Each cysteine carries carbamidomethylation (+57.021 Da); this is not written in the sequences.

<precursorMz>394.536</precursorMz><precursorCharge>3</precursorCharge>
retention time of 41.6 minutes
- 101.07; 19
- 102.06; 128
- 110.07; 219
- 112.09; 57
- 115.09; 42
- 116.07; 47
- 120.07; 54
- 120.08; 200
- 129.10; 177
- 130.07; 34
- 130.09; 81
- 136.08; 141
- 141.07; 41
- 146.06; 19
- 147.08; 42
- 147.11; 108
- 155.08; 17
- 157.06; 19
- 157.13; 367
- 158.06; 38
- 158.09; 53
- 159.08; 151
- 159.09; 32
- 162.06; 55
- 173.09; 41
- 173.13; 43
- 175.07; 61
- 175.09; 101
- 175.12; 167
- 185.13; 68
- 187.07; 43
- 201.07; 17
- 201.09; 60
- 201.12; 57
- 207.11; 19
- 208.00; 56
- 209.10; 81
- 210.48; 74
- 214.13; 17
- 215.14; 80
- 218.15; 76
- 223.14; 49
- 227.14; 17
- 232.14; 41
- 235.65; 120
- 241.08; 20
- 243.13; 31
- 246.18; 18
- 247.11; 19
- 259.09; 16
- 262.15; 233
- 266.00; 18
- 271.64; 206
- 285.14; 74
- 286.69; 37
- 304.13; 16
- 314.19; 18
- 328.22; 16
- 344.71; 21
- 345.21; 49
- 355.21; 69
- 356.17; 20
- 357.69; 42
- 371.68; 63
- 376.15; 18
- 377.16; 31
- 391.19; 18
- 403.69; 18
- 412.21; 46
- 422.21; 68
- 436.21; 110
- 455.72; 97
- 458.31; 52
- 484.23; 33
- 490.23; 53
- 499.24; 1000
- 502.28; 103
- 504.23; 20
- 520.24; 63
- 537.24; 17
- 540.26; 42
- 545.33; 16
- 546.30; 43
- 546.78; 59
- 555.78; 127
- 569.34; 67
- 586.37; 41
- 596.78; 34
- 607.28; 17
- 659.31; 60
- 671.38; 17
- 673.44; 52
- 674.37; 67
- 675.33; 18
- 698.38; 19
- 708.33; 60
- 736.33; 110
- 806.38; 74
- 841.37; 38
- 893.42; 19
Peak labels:
y1 +R: 175.12
y2 +S: 262.15
y3 +E: 391.19
y4 +E: 520.24
y6^2 +FR: 412.21
y7^2 +S: 455.72
y8^2 +S: 499.24
y9^2 +L: 555.78
b2 +AL: 185.13
y1-NH3: 158.09
y5-NH3: 659.31
y6-NH3: 806.38
y6-NH3^2: 403.69
y7-NH3: 893.42
y8-H2O^2: 490.23
y9-H2O^2: 546.78
a2: 157.13
imm. E: 102.06
imm. R-NH3: 112.09
imm. F: 120.08
Rank 1: ALSSFREESR (near certain)
Mods: none
Formula: C49H80N16O18
Calculated monoisotopic mass: 1180.5836 Da
Explained intensity: 41%
Protein: Gigaxonin (GAN, Q9H2C0)
Precursor neutral mass: 1180.586 Da
Residues the ladder does not order: F5-R6

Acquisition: Organism of origin: Homo sapiens. Conditions of this sample: material: stimulated saliva; extract: LysC and trypsin digest; method: nano-LC C18 reversed phase, Q Exactive HF, top12 DDA HCD. Proteins were digested with trypsin. Fragmentation technique: HCD.